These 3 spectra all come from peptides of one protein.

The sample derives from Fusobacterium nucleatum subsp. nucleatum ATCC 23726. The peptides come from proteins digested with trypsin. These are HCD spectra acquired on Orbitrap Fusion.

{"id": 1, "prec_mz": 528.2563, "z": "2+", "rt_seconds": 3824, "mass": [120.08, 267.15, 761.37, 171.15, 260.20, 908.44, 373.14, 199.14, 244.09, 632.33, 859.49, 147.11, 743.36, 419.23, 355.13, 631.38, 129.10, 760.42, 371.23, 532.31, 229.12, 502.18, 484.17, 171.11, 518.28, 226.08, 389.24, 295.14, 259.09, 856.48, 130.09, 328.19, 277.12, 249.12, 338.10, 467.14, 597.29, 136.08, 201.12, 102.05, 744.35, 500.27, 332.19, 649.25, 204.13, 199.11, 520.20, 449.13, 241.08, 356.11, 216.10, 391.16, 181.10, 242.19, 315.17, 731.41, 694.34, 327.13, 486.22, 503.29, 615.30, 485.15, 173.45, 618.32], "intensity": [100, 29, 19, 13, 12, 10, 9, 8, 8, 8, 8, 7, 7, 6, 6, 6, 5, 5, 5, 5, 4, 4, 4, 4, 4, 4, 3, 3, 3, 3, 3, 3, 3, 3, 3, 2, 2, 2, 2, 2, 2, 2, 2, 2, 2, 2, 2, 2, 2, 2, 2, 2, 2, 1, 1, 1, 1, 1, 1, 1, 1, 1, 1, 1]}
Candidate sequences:
* FFENEELK - very strong
Labelled peaks: 147.11 is y1 | 260.20 is y2 | 389.24 is y3 | 518.28 is y4 | 632.33 is y5 | 761.37 is y6 | 908.44 is y7 | 295.14 is b2 | 129.10 is y1-H2O | 130.09 is y1-NH3 | 242.19 is y2-H2O | 371.23 is y3-H2O | 500.27 is y4-H2O | 615.30 is y5-NH3 | 743.36 is y6-H2O | 267.15 is a2 | 216.10 is internal EN-CO | 226.08 is internal EN-H2O | 241.08 is internal EE-H2O | 244.09 is internal EN | 249.12 is internal FE-CO | 259.09 is internal EE | 277.12 is internal FE | 355.13 is internal ENE-H2O | 373.14 is internal ENE | 391.16 is internal FEN | 486.22 is internal NEEL | 502.18 is internal ENEE | 520.20 is internal FENE | 102.05 is Imm-E | 120.08 is Imm-F

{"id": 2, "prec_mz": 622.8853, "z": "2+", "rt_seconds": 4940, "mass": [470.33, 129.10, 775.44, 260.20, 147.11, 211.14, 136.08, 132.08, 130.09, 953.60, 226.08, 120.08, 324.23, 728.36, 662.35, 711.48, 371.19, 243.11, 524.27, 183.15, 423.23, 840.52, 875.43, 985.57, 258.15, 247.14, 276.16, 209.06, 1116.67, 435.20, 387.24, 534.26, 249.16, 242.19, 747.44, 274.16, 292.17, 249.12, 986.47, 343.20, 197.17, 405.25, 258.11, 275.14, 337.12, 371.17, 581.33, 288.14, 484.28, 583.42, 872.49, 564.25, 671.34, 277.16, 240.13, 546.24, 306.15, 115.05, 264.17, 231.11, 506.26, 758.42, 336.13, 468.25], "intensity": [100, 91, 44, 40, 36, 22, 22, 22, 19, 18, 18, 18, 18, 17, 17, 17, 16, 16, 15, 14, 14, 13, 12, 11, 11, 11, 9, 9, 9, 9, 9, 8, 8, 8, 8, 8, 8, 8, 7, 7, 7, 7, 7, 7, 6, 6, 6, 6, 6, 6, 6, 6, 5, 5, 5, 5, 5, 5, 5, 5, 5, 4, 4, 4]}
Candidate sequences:
* KYLEGAIPILK - very strong
Labelled peaks: 147.11 is y1 | 260.20 is y2 | 470.33 is y4 | 583.42 is y5 | 711.48 is y7 | 840.52 is y8 | 953.60 is y9 | 1116.67 is y10 | 292.17 is b2 | 405.25 is b3 | 662.35 is b6 | 775.44 is b7 | 872.49 is b8 | 985.57 is b9 | 129.10 is y1-H2O | 130.09 is y1-NH3 | 242.19 is y2-H2O | 274.16 is b2-H2O | 275.14 is b2-NH3 | 387.24 is b3-H2O | 758.42 is b7-NH3 | 264.17 is a2 | 747.44 is a7 | 183.15 is internal IP-CO | 211.14 is internal IP | 249.16 is internal YL-CO | 258.11 is internal EGA | 277.16 is internal YL | 324.23 is internal IPI | 371.19 is internal LEGA | 136.08 is Imm-Y
Apparently also in the isolation window: NQQFGFTFEK (2+), giving 243.11 is b2 | 276.16 is y2 | 371.17 is b3 | 423.23 is y3 | 524.27 is y4 | 671.34 is y5 | 728.36 is y6 | 875.43 is y7

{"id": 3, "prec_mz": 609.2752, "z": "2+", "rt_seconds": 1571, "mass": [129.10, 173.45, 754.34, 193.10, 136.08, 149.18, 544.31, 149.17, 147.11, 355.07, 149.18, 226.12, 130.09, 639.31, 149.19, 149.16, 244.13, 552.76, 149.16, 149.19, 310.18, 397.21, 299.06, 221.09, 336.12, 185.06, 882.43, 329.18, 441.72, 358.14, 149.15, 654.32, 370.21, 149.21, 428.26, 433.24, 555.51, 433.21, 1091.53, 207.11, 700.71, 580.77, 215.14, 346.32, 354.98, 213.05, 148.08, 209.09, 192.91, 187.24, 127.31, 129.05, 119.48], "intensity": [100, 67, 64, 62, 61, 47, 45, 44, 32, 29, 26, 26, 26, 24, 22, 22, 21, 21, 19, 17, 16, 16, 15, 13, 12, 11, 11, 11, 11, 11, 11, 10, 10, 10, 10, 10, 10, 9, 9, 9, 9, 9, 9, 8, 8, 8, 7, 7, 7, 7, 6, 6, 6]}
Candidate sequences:
* GYDKDGNASYK - very strong
Labelled peaks: 147.11 is y1 | 310.18 is y2 | 397.21 is y3 | 639.31 is y6 | 754.34 is y7 | 882.43 is y8 | 441.72 is y8 2+ | 580.77 is y10 2+ | 221.09 is b2 | 336.12 is b3 | 129.10 is y1-H2O | 130.09 is y1-NH3 | 433.21 is y8-NH3 2+ | 193.10 is a2 | 358.14 is internal DGNA | 136.08 is Imm-Y

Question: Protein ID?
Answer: Polysaccharide chain length determinant N-terminal domain-containing protein (HMPREF0397_1961, D5RFH6).

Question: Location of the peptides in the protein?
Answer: FFENEELK (102-109), GYDKDGNASYK (166-176), KYLEGAIPILK (202-212).

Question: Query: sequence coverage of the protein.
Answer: The coverage comes to 30 of 330 residues, or 9%.